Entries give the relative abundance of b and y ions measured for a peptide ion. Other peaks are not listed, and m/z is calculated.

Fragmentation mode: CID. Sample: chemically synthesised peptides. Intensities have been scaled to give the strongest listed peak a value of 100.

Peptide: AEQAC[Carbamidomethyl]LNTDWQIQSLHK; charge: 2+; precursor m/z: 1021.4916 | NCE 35
(329.146,5) (b3)
(397.256,4) (y3)
(400.183,10) (b4)
(484.288,29) (y4)
(560.213,13) (b5)
(577.801,4) (y9^2)
(612.346,29) (y5)
(628.325,5) (y10^2)
(673.297,25) (b6)
(685.347,1) (y11^2)
(725.430,37) (y6)
(741.889,3) (y12^2)
(787.340,10) (b7)
(821.904,25) (y13^2)
(853.489,22) (y7)
(857.422,10) (y14^2)
(888.388,12) (b8)
(921.452,36) (y15^2)
(948.439,23) (b16^2)
(985.973,15) (y16^2)
(1003.415,100) (b9)
(1039.568,92) (y8)
(1154.595,34) (y9)
(1189.494,10) (b10)
(1255.643,40) (y10)
(1317.553,9) (b11)
(1369.686,63) (y11)
(1430.637,16) (b12)
(1482.770,29) (y12)
(1558.695,9) (b13)
(1642.801,20) (y13)
(1645.728,2) (b14)
(1713.838,3) (y14)
(1758.812,2) (b15)

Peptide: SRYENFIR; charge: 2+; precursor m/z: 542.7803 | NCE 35
(175.119,37) (y1)
(244.140,16) (b2)
(288.203,10) (y2)
(325.648,2) (b5^2)
(399.182,6) (b6^2)
(407.204,6) (b3)
(421.214,2) (y6^2)
(435.271,15) (y3)
(455.725,3) (b7^2)
(499.264,7) (y7^2)
(536.246,38) (b4)
(549.314,45) (y4)
(650.289,21) (b5)
(678.357,32) (y5)
(797.358,66) (b6)
(841.420,100) (y6)
(910.442,69) (b7)

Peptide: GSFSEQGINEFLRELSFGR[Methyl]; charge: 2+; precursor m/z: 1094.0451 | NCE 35
(379.161,1) (b4)
(393.224,4) (y3)
(480.257,17) (y4)
(508.204,2) (b5)
(569.822,13) (y9^2)
(593.341,31) (y5)
(634.343,5) (y10^2)
(636.262,4) (b6)
(691.365,7) (y11^2)
(693.284,4) (b7)
(722.383,25) (y6)
(733.357,2) (b13^2)
(747.907,7) (y12^2)
(776.418,25) (y13^2)
(797.878,2) (b14^2)
(806.368,4) (b8)
(840.447,100) (y14^2)
(878.484,3) (y7)
(897.936,1) (b16^2)
(904.968,10) (y15^2)
(920.411,3) (b9)
(948.484,11) (y16^2)
(971.471,4) (b17^2)
(991.568,3) (y8)
(999.981,5) (b18^2)
(1022.018,22) (y17^2)
(1049.453,8) (b10)
(1065.534,22) (y18^2)
(1138.637,32) (y9)
(1196.522,2) (b11)
(1267.679,3) (y10)
(1309.606,6) (b12)
(1381.722,6) (y11)
(1465.707,14) (b13)
(1594.750,18) (b14)
(1679.886,3) (y14)
(1707.834,13) (b15)
(1794.866,7) (b16)
(1941.934,1) (b17)
(1998.956,14) (b18)

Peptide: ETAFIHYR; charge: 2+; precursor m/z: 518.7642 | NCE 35
(175.119,6) (y1)
(231.098,6) (b2)
(294.666,6) (y4^2)
(302.135,7) (b3)
(338.182,42) (y2)
(368.200,18) (y5^2)
(403.719,60) (y6^2)
(431.708,40) (b7^2)
(449.203,10) (b4)
(454.243,39) (y7^2)
(475.241,100) (y3)
(562.287,7) (b5)
(588.325,71) (y4)
(699.346,12) (b6)
(735.394,33) (y5)
(806.431,27) (y6)
(862.409,6) (b7)